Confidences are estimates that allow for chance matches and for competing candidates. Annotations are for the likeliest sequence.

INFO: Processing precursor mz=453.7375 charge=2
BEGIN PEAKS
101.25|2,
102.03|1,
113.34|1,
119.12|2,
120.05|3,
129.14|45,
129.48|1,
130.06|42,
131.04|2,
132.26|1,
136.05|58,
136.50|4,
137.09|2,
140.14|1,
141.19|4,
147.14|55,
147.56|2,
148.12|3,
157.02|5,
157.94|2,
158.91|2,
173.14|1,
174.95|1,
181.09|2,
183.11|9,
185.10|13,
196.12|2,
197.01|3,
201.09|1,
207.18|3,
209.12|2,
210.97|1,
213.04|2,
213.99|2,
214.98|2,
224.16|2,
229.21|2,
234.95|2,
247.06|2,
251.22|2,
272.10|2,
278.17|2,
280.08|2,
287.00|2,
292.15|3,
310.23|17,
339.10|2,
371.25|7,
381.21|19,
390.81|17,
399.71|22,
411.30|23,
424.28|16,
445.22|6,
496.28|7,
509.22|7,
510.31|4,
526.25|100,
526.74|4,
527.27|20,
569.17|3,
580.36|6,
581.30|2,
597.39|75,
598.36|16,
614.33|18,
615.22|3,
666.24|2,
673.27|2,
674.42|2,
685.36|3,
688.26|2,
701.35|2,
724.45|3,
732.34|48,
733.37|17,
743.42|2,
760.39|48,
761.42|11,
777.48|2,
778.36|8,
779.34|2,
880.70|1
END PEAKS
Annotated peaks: y1 +K 147.14 | y2 +Y 310.23 | y3 +A 381.21 | y4 +D 496.28 | y6 +LD 724.45 | b1 +[Delta:H(2)C(2)]-R 183.11 | b3 +LD 411.30 | b4 +D 526.25 | b5 +A 597.39 | b6 +Y 760.39 | y1-H2O 129.14 | y2-H2O 292.15 | b2-H2O 278.17 | b4-NH3 509.22 | b5-NH3 580.36 | immonium Y 136.05 | b5-NH3 M+1 581.30 | b5 M+1 598.36 | b6 M+1 761.42
Proposed peptide: [Delta:H(2)C(2)]-RLDDAYK - moderate, 75% or something else - very low, 25%
Precursor neutral mass: 905.460 Da

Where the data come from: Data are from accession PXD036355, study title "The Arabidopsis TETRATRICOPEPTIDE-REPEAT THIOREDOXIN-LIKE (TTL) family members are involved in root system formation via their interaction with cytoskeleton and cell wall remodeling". The sample analysed here came from Arabidopsis thaliana. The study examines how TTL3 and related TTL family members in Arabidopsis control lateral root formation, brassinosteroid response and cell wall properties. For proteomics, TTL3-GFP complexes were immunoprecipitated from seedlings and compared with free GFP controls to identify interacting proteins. Sample conditions: material: seedlings (2-week-old); extract: anti-GFP immunoprecipitate. The peptides come from proteins digested with trypsin. Acquisition was done on Orbitrap Fusion. The fragment scans are low resolution (about ±0.5 m/z).